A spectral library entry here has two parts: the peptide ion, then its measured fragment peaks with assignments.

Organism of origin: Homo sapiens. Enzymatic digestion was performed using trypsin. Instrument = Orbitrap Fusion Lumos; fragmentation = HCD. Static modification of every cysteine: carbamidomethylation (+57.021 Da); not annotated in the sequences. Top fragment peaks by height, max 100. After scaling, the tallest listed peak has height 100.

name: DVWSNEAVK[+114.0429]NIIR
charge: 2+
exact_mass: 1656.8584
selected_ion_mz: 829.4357
mz_values: [153.73,159.09,167.61,175.12,176.53,178.20,178.22,187.11,215.10,215.14,288.13,288.20,289.06,329.18,401.22,457.28,496.29,502.27,514.30,515.32,540.32,558.33,587.34,597.34,598.33,615.35,671.40,698.38,713.39,713.88,716.40,722.39,728.43,731.30,757.46,766.44,767.44,776.43,793.45,801.48,811.47,856.54,927.57,973.32,1056.62,1087.01,1151.59,1153.65,1170.66,1240.66,1257.69]
intensity_values: [4.7,64.4,4.8,12.1,5.2,19.0,89.0,13.8,8.8,10.8,6.5,10.9,5.9,9.4,12.9,21.6,16.8,11.7,51.6,19.6,8.3,9.0,8.8,30.3,8.7,100.0,7.4,20.5,8.8,8.3,21.8,19.8,13.4,10.3,31.7,10.2,10.9,9.4,25.6,10.7,97.1,17.5,42.0,10.3,17.8,7.3,9.6,8.7,26.1,13.0,57.2]
label: [null,"immonium W",null,"y1",null,null,null,"a2","b2",null,null,"y2",null,null,null,null,null,null,null,"y4",null,null,null,null,null,null,null,null,"y11-H2O++","y11-NH3++",null,"y11++",null,"b6","y5",null,null,null,null,null,null,"y6","y7",null,"y8",null,null,"y9-NH3","y9","y10-NH3","y10"]
Confidence: 0.99

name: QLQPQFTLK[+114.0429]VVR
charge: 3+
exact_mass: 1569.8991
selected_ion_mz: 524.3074
mz_values: [136.08,141.10,157.13,159.11,173.13,175.12,178.22,181.10,187.11,197.13,210.59,219.15,225.10,225.12,226.12,242.15,274.19,289.16,352.20,373.19,373.26,379.56,392.19,400.67,456.23,472.29,491.22,518.30,578.25,592.85,601.36,615.39,656.39,725.33,728.48,808.41,829.53,976.59,1164.35,1164.66]
intensity_values: [33.6,11.4,11.5,53.0,16.2,29.9,100.0,11.1,24.8,39.3,14.2,19.6,16.0,20.8,38.2,15.2,13.2,41.9,17.3,20.2,28.0,14.6,13.2,15.4,16.6,40.0,44.2,16.6,62.5,22.1,35.2,43.7,20.2,36.1,35.9,16.1,47.5,55.1,17.3,17.1]
label: [null,null,null,null,null,"y1",null,null,null,null,null,null,null,"b2-NH3",null,"b2","y2",null,"b3-H2O","PQF internal","y3",null,null,null,null,null,null,"parent-H2O+++",null,"y9-NH3++","y9++","y4","y10-H2O++",null,"y5",null,"y6","y7",null,null]
Confidence: 0.99